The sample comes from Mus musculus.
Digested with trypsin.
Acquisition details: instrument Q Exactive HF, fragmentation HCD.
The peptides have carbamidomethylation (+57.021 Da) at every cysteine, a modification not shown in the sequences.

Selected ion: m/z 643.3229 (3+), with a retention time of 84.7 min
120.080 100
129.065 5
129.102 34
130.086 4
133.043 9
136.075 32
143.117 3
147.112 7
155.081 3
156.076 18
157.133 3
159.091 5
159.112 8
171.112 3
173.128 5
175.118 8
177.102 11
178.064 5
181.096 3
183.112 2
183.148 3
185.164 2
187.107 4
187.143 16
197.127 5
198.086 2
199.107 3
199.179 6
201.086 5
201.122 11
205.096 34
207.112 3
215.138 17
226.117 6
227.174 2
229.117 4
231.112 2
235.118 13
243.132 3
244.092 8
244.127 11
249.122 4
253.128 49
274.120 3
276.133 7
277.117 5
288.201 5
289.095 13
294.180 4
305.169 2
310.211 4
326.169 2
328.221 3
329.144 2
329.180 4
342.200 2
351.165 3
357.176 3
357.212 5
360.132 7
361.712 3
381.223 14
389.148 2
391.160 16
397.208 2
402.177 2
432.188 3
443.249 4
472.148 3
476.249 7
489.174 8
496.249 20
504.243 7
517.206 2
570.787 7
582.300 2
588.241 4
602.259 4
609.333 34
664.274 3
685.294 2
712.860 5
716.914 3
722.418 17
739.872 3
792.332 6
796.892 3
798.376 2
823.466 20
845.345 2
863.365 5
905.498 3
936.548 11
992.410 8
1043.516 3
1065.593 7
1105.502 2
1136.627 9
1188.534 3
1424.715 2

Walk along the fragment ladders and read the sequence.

The precursor ion at m/z 643.3229 carries charge 3+, so its neutral mass is 1926.947 Da.

y series, reading in from the C-terminus, initial value water plus a proton (19.018):
y1 156.076: +137.058 = H
y2 253.128: +97.052 = P
y3 381.223: +128.095 = K
y4 496.249: +115.026 = D
y5 609.333: +113.084 = L/I
y6 722.418: +113.085 = L/I
y7 823.466: +101.048 = T
y8 936.548: +113.082 = L/I
y9 1065.593: +129.045 = E
y10 1136.627: +71.034 = A
y12 1424.715: +288.088 = a gap, perhaps C(+57.02) + Q
What is left from the last y ion to MH+: 503.24 = residues left unassigned

Here is the b series, read from the N-terminus and starting from a proton (1.007):
b2 205.096: +204.089 = a gap, perhaps F + G
b3 276.133: +71.037 = A
b4 391.160: +115.027 = D
b5 504.243: +113.083 = L/I
b6 664.274: +160.031 = C(+57.02)
b7 792.332: +128.058 = Q
b8 863.365: +71.033 = A
b9 992.410: +129.045 = E
b10 1105.502: +113.092 = L/I

Together the steps give [204.089 Da]ADLCQAELTLLDKPH, with each open stretch written as its mass. Mass does not tell L from I, so L stands for either.

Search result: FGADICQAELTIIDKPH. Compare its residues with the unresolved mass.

The gap of 204.089 is FG, calculated 204.090.
The peptide's calculated mass is 1926.951 Da.

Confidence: very high
Marked peaks:
- 156.076: y1
- 253.128: y2
- 381.223: y3
- 496.249: y4
- 609.333: y5
- 305.169: y5(2+)
- 722.418: y6
- 361.712: y6(2+)
- 823.466: y7
- 936.548: y8
- 1065.593: y9
- 1136.627: y10
- 1424.715: y12
- 712.860: y12(2+)
- 205.096: b2
- 276.133: b3
- 391.160: b4
- 504.243: b5
- 664.274: b6
- 792.332: b7
- 863.365: b8
- 992.410: b9
- 1105.502: b10
- 235.118: y2-H2O
- 1188.534: b11-H2O
- 177.102: a2
- 476.249: a5
- 129.065: GA internal
- 187.143: LT-CO internal
- 197.127: LT-H2O internal
- 199.179: II-CO internal
- 201.086: AE internal
- 201.122: DI-CO internal
- 215.138: LT internal
- 227.174: II internal
- 229.117: DI internal
- 243.132: EL internal
- 244.092: GAD internal
- 244.127: DK internal
- 274.120: IC internal
- 289.095: CQ internal
- 310.211: LTI-H2O internal
- 328.221: LTI internal
- 329.144: QAE internal
- 342.200: IID internal
- 357.176: GADI internal
- 357.212: IDK internal
- 360.132: CQA internal
- 389.148: DIC internal
- 402.177: ICQ internal
- 443.249: TIID internal
- 489.174: CQAE internal
- 517.206: DICQ internal
- 120.080: imm(F)
- 133.043: imm(C(cam))